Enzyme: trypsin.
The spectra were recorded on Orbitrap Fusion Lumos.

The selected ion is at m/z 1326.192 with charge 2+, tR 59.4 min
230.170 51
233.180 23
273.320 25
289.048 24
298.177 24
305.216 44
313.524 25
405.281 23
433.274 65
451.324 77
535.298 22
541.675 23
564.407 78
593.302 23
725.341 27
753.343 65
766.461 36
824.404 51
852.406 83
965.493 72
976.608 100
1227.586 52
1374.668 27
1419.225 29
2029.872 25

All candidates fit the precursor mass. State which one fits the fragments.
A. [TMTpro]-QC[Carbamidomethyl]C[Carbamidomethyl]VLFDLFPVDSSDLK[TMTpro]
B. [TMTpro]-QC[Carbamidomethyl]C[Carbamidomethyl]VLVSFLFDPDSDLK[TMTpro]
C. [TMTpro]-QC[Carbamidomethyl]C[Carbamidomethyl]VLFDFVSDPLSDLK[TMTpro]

Best fit: C

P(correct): 0.99
Fragment assignments: 451.324 [y1], 564.407 [y2], 766.461 [y4], 976.608 [y6], 433.274 [b1], 593.302 [b2], 753.343 [b3], 852.406 [b4], 965.493 [b5], 1227.586 [b7], 1374.668 [b8], 405.281 [a1], 725.341 [a3], 298.177 [internal-PLS], 305.216 [cleaved tag]